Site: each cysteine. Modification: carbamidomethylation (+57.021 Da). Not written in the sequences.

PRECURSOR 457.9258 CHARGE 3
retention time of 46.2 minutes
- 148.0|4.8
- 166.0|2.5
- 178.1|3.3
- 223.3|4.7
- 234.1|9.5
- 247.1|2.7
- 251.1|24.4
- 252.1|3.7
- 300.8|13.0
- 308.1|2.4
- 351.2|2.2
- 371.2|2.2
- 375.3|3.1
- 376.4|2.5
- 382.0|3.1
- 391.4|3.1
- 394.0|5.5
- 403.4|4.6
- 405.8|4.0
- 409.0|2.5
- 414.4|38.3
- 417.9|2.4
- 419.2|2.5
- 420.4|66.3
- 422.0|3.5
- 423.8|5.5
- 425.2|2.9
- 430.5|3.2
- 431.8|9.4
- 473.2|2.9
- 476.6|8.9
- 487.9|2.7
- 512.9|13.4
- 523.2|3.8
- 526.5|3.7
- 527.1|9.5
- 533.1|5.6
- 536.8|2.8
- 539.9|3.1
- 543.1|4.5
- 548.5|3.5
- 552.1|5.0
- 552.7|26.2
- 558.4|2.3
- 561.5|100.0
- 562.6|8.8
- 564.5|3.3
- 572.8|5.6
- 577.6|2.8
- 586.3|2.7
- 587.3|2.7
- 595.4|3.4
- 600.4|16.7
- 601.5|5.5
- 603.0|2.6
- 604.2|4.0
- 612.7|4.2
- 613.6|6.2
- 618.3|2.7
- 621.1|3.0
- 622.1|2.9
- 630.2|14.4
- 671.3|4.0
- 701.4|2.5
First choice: LHGISYTPKKVE
Confidence: 0.99
Mods: none; Molecular formula: C63H102N16O18; Intensity explained: 62%; Cleavages seen: 9 of 11; Species: Schizosaccharomyces pombe; Precursor neutral mass: 1370.756 Da; Termini: one end was not made by the enzyme; Order not shown by the fragments: S5-Y6, P8-K9
Ions assigned:
- 148.0|4.8 <y1>
- 166.0|2.5 <?>
- 178.1|3.3 <?>
- 223.3|4.7 <?>
- 234.1|9.5 <?>
- 247.1|2.7 <y2>
- 251.1|24.4 <b2>
- 252.1|3.7 <?>
- 300.8|13.0 <y5(2+)>
- 308.1|2.4 <b3>
- 351.2|2.2 <?>
- 371.2|2.2 <?>
- 375.3|3.1 <y3>
- 376.4|2.5 <?>
- 382.0|3.1 <?>
- 391.4|3.1 <?>
- 394.0|5.5 <?>
- 403.4|4.6 <?>
- 405.8|4.0 <?>
- 409.0|2.5 <?>
- 414.4|38.3 <y11-H2O(3+)>
- 417.9|2.4 <?>
- 419.2|2.5 <?>
- 420.4|66.3 <y11(3+)>
- 422.0|3.5 <?>
- 423.8|5.5 <?>
- 425.2|2.9 <?>
- 430.5|3.2 <?>
- 431.8|9.4 <?>
- 473.2|2.9 <?>
- 476.6|8.9 <y8(2+)>
- 487.9|2.7 <?>
- 512.9|13.4 <?>
- 523.2|3.8 <?>
- 526.5|3.7 <?>
- 527.1|9.5 <?>
- 533.1|5.6 <?>
- 536.8|2.8 <?>
- 539.9|3.1 <?>
- 543.1|4.5 <?>
- 548.5|3.5 <?>
- 552.1|5.0 <?>
- 552.7|26.2 <y10-NH3(2+) or y10-H2O(2+)>
- 558.4|2.3 <?>
- 561.5|100.0 <y10(2+)>
- 562.6|8.8 <?>
- 564.5|3.3 <?>
- 572.8|5.6 <?>
- 577.6|2.8 <?>
- 586.3|2.7 <?>
- 587.3|2.7 <?>
- 595.4|3.4 <?>
- 600.4|16.7 <y5>
- 601.5|5.5 <y5 isotope>
- 603.0|2.6 <?>
- 604.2|4.0 <?>
- 612.7|4.2 <?>
- 613.6|6.2 <?>
- 618.3|2.7 <?>
- 621.1|3.0 <?>
- 622.1|2.9 <?>
- 630.2|14.4 <y11(2+)>
- 671.3|4.0 <b6>
- 701.4|2.5 <y6>

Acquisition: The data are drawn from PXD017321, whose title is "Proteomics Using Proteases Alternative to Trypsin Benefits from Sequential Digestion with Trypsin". Sampled organism(s): Schizosaccharomyces pombe OY26. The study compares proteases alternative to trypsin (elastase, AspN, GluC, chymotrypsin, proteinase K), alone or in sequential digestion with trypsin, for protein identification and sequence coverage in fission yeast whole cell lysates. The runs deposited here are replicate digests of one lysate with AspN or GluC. Conditions of this sample: strain: oy26; material: whole cell lysate; extract: in-gel digest with GluC. The digestion used Glu-C. MS2 spectra: CID, acquired on LTQ Orbitrap Elite. Fragments were measured at unit resolution, so match them within 0.5 m/z.